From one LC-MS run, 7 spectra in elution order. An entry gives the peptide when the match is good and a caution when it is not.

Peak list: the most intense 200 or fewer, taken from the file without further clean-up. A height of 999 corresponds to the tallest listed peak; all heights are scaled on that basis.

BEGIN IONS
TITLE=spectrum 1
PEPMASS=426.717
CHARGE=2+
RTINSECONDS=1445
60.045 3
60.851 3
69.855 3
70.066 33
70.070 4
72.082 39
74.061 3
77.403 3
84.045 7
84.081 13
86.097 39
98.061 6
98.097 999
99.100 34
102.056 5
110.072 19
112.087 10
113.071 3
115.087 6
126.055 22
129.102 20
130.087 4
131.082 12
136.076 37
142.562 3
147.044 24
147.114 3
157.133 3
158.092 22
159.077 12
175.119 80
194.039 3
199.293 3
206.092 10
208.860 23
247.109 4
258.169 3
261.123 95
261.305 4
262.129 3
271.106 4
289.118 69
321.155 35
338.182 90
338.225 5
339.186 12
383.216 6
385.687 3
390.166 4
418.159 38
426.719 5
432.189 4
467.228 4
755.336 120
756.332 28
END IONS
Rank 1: no confident match
Observed mass: 851.419 Da

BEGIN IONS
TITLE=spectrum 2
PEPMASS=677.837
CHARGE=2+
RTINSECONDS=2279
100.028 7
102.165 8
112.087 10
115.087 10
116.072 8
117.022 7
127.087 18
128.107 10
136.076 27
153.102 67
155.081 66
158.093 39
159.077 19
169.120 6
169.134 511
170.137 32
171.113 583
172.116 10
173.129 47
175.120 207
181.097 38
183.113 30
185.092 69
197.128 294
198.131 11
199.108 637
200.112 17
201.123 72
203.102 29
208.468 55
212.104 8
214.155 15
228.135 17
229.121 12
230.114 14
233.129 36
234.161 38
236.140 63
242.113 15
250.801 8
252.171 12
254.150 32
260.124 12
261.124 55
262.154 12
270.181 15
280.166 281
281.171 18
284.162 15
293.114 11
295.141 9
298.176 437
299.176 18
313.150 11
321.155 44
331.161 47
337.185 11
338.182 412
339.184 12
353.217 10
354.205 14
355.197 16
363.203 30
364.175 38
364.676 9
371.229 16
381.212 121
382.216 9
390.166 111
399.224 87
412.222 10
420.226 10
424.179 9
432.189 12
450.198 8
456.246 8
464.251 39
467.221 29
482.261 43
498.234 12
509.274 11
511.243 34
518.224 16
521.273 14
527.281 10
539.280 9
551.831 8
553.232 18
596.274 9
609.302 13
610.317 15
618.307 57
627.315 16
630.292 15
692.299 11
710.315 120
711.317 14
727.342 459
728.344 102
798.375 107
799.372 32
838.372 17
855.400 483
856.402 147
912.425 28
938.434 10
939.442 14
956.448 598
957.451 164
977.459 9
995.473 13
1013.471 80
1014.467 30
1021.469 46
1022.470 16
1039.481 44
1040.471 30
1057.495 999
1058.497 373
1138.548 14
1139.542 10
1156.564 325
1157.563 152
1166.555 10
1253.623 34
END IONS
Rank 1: unidentified
Observed mass: 1353.659 Da

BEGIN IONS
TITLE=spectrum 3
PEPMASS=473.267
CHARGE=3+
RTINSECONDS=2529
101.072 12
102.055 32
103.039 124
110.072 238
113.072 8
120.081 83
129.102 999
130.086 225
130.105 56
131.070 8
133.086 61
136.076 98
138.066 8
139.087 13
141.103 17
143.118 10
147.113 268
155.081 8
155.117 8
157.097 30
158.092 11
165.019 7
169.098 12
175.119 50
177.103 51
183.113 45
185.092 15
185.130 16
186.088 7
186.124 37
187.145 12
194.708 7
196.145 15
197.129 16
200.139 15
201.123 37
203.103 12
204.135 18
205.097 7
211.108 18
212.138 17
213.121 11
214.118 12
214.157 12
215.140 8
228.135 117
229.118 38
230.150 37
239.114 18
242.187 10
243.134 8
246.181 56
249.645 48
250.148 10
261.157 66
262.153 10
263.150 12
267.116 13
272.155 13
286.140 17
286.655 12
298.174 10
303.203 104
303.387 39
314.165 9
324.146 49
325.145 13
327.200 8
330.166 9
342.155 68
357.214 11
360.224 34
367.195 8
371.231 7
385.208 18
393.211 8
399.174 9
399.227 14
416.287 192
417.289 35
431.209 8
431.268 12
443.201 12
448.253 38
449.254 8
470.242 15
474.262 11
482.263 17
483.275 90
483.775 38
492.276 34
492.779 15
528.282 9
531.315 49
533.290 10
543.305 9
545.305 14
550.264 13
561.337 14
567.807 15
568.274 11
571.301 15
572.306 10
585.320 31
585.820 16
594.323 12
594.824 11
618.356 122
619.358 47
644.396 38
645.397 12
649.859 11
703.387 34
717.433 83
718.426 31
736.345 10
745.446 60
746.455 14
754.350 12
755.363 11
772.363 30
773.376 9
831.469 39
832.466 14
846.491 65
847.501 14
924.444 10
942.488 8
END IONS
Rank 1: unidentified
Observed mass: 1416.779 Da

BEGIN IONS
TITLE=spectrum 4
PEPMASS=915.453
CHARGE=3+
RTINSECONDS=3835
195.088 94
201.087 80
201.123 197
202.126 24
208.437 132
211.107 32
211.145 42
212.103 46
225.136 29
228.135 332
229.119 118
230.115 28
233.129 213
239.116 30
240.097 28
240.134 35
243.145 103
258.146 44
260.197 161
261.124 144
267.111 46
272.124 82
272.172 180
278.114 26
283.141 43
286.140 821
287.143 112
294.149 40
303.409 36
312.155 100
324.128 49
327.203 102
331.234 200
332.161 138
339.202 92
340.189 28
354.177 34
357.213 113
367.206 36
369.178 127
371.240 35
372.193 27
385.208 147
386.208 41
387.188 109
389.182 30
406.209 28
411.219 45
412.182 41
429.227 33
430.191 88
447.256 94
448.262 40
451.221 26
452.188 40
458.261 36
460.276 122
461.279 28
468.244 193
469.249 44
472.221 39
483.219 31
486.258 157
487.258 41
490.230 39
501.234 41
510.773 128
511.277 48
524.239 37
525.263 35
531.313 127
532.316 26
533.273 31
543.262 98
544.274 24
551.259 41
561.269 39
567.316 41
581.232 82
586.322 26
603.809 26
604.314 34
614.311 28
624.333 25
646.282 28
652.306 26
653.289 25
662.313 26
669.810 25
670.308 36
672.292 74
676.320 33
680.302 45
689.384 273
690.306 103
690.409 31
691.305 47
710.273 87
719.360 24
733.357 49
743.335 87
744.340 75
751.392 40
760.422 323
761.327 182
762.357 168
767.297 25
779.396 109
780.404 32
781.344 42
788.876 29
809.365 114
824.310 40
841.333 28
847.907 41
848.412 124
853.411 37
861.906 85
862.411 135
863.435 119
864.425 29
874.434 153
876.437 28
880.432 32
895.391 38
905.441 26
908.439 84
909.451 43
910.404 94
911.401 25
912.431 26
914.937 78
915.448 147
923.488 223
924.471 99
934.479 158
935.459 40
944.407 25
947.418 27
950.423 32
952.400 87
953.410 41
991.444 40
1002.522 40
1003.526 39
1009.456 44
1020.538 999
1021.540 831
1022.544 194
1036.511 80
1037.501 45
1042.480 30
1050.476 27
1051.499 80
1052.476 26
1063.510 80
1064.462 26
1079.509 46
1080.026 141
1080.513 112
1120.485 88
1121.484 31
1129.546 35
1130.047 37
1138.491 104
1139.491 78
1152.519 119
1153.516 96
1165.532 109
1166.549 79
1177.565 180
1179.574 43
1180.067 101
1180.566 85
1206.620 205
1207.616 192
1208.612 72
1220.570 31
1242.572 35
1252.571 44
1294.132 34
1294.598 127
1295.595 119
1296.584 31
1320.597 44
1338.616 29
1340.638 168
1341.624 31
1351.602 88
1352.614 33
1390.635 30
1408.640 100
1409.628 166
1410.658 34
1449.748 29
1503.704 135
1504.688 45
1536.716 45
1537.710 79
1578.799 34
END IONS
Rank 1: unidentified
Observed mass: 2743.337 Da
Part of the spectrum fits: INVYYNEATGGNYVPR/2 at m/z 915.45, with b2 228.135, y2 272.172, b3 327.203, y3 371.240, y8 863.435, y9 934.479, y10 1063.510, y11 1177.565, b12 1296.584

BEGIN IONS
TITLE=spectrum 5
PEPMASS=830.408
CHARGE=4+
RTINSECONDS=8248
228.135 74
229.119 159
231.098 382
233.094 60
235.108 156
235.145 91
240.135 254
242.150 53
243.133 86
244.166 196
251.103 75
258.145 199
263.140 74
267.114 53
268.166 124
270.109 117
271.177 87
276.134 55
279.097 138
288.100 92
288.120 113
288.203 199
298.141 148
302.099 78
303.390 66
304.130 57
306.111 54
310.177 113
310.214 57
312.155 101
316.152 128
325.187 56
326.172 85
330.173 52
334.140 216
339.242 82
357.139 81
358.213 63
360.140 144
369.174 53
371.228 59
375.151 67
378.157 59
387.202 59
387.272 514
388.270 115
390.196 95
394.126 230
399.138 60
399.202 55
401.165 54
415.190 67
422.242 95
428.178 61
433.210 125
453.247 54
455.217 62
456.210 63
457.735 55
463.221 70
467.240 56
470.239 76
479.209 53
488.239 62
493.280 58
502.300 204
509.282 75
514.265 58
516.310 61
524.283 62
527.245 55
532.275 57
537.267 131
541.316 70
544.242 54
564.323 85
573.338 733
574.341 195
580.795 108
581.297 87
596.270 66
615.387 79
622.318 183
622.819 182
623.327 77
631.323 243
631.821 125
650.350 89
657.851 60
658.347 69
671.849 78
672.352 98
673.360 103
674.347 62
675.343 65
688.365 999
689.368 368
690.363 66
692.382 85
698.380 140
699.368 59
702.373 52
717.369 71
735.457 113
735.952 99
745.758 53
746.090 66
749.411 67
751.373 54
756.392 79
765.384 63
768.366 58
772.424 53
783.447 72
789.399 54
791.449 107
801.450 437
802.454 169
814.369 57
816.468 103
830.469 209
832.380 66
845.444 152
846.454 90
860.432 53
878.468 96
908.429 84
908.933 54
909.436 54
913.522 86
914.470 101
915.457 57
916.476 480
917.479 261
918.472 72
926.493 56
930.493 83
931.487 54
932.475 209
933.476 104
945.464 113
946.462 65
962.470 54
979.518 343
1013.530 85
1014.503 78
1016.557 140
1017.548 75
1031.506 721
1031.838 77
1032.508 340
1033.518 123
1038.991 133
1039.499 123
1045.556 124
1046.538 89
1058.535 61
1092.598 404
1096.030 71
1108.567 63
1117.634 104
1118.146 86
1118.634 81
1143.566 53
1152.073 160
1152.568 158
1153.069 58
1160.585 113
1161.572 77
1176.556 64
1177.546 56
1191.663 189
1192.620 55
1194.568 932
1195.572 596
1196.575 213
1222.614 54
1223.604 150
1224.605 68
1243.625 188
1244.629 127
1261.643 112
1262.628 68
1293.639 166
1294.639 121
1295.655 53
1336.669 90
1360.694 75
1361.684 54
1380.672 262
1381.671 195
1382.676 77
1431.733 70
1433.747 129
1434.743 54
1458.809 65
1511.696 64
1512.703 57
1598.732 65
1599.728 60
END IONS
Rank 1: unidentified
Observed mass: 3317.603 Da

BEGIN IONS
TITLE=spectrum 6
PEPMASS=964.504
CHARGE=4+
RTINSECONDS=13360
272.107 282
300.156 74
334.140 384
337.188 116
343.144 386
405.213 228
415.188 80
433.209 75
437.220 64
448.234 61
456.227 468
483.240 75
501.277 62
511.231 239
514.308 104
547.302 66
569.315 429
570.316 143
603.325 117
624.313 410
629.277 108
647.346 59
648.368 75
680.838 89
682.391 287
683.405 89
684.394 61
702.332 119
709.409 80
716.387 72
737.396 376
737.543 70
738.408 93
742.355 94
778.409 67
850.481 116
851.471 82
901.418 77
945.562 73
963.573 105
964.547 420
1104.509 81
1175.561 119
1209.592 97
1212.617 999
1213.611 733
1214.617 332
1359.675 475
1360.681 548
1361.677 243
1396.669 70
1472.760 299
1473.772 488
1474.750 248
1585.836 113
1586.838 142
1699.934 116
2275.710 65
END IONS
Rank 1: no reliable match
Observed mass: 3853.987 Da

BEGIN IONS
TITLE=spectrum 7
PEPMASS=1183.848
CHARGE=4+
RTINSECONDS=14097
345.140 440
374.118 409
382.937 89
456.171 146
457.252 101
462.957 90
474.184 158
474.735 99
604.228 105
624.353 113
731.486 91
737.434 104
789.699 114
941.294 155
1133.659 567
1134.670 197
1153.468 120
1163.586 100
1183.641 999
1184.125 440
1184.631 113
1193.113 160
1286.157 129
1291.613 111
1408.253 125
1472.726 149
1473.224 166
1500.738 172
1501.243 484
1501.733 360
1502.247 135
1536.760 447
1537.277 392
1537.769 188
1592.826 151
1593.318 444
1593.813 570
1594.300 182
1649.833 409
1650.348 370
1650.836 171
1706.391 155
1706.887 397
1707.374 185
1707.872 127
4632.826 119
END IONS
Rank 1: none found
Observed mass: 4731.363 Da

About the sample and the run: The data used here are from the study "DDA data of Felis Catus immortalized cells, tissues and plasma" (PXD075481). Species sampled: Felis catus. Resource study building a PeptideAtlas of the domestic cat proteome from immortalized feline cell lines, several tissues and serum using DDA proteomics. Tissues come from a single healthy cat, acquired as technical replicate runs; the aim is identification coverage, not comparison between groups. Experimental condition: material: brain tissue; health: healthy. Protein digestion was performed with trypsin. Acquisition: HCD on Q Exactive HF.